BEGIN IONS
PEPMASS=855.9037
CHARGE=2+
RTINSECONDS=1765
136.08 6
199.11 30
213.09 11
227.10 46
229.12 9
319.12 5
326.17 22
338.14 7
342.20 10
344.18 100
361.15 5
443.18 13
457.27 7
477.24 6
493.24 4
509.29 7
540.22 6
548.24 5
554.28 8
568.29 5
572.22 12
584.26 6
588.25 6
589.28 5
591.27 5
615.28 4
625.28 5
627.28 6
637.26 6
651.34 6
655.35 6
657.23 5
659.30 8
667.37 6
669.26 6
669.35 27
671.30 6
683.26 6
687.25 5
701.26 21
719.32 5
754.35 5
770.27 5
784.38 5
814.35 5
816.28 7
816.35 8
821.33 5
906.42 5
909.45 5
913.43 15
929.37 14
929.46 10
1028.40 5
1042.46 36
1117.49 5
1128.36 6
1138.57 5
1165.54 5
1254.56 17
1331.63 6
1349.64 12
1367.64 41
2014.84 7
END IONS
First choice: LIDPESEEEPDLPEV
How sure: good
Runners-up: nothing close
Calculated mass: 1709.7883 Da | Precursor error: +2.6 ppm | Explained intensity: 49% | Backbone bonds with an ion: 7 of 14 | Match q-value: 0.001 | Protein: Interferon alpha/beta receptor 2 (IFNAR2, P48551) | Protein's organism: Homo sapiens | Order not shown by the fragments: L1-D3, P4-E5, S6-E7, P10-D11, P13-V15
Fragment assignments: 213.09 int(DP), 229.12 y2-18, 326.17 y3-18, 342.20 b3, 344.18 y3, 443.18 int(PESE), 457.27 y4, 554.28 y5-18, 568.29 b5, 651.34 y6-18, 669.35 y6, 784.38 b7, 913.43 b8, 1042.46 b9, 1254.56 b11, 1349.64 b12-18, 1367.64 b12

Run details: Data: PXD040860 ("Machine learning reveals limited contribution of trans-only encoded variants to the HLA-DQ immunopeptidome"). The sample derives from Homo sapiens. Recorded for this sample: run type: fraction series; strain: IHW09093; material: HLA-homozygous B lymphoblastoid cells; medium: RPMI with 15% fetal bovine serum and sodium pyruvate; extract: HLA-DQ-bound peptides (SPVL3 antibody affinity eluate); fraction: RP-HPLC fraction 23. The spectra come from peptides that were not subjected to protease digestion. MS instrument: TripleTOF 5600.